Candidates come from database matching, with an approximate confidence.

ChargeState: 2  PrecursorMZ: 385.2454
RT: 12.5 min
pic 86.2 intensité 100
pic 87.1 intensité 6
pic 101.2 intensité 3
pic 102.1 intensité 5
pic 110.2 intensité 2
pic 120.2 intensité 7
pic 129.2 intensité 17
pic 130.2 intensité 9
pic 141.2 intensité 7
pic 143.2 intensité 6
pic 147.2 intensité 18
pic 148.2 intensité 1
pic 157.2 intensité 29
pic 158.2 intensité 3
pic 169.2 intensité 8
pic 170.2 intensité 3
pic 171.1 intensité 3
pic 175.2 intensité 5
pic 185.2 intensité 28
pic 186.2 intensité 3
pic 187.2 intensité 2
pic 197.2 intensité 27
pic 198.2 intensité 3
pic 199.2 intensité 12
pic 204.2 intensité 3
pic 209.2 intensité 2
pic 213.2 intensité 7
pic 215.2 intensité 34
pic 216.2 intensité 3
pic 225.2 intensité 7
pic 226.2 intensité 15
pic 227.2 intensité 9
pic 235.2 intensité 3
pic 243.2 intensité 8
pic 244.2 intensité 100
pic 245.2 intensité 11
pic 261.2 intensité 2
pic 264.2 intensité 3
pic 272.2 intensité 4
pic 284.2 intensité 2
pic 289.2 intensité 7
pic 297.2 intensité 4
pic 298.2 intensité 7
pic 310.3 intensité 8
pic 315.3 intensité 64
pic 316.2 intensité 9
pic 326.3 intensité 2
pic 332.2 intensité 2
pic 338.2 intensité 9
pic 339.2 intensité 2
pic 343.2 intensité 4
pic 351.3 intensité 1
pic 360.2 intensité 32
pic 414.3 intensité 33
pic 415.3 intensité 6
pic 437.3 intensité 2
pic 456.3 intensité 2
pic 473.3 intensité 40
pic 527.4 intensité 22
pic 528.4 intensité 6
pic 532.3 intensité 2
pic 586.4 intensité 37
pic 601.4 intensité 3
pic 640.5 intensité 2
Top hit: ELIVAPK - 99%
Formula: C36H64N8O10
Explained intensity: 56%
Protein match: Homoserine dehydrogenase (Nmar_0696, A9A4A3)
Position in protein: 273-279
Measured neutral mass: 768.476 Da
Peak assignments:
pic 86.2 intensité 100 immonium L/I
pic 87.1 intensité 6 ?
pic 101.2 intensité 3 ?
pic 102.1 intensité 5 a1
pic 110.2 intensité 2 ?
pic 120.2 intensité 7 ?
pic 129.2 intensité 17 y1-18
pic 130.2 intensité 9 ?
pic 141.2 intensité 7 ?
pic 143.2 intensité 6 ?
pic 147.2 intensité 18 y1
pic 148.2 intensité 1 ?
pic 157.2 intensité 29 ?
pic 158.2 intensité 3 ?
pic 169.2 intensité 8 ?
pic 170.2 intensité 3 ?
pic 171.1 intensité 3 ?
pic 175.2 intensité 5 ?
pic 185.2 intensité 28 ?
pic 186.2 intensité 3 ?
pic 187.2 intensité 2 ?
pic 197.2 intensité 27 ?
pic 198.2 intensité 3 ?
pic 199.2 intensité 12 ?
pic 204.2 intensité 3 ?
pic 209.2 intensité 2 ?
pic 213.2 intensité 7 ?
pic 215.2 intensité 34 a2
pic 216.2 intensité 3 ?
pic 225.2 intensité 7 b2-18
pic 226.2 intensité 15 y2-18
pic 227.2 intensité 9 ?
pic 235.2 intensité 3 ?
pic 243.2 intensité 8 b2
pic 244.2 intensité 100 y2
pic 245.2 intensité 11 ?
pic 261.2 intensité 2 ?
pic 264.2 intensité 3 y5(2+)
pic 272.2 intensité 4 ?
pic 284.2 intensité 2 ?
pic 289.2 intensité 7 ?
pic 297.2 intensité 4 y3-18
pic 298.2 intensité 7 y3-17
pic 310.3 intensité 8 ?
pic 315.3 intensité 64 y3
pic 316.2 intensité 9 ?
pic 326.3 intensité 2 ?
pic 332.2 intensité 2 ?
pic 338.2 intensité 9 b3-18
pic 339.2 intensité 2 ?
pic 343.2 intensité 4 ?
pic 351.3 intensité 1 ?
pic 360.2 intensité 32 ?
pic 414.3 intensité 33 y4
pic 415.3 intensité 6 y4 iso1
pic 437.3 intensité 2 b4-18
pic 456.3 intensité 2 ?
pic 473.3 intensité 40 ?
pic 527.4 intensité 22 y5
pic 528.4 intensité 6 y5 iso1
pic 532.3 intensité 2 ?
pic 586.4 intensité 37 ?
pic 601.4 intensité 3 ?
pic 640.5 intensité 2 y6

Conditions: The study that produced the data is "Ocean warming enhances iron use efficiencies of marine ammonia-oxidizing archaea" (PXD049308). The sample derives from Nitrosopumilus maritimus SCM1. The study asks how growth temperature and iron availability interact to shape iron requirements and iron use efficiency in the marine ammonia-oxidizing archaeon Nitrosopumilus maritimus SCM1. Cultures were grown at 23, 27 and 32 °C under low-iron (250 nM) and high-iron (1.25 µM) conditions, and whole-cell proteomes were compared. The sample: strain: SCM1; material: whole cells; medium: trace metal clean medium with 1 mM ammonia. The proteins underwent trypsin digestion. Instrument of acquisition: Orbitrap Fusion. Fragment tolerance: 0.5 m/z.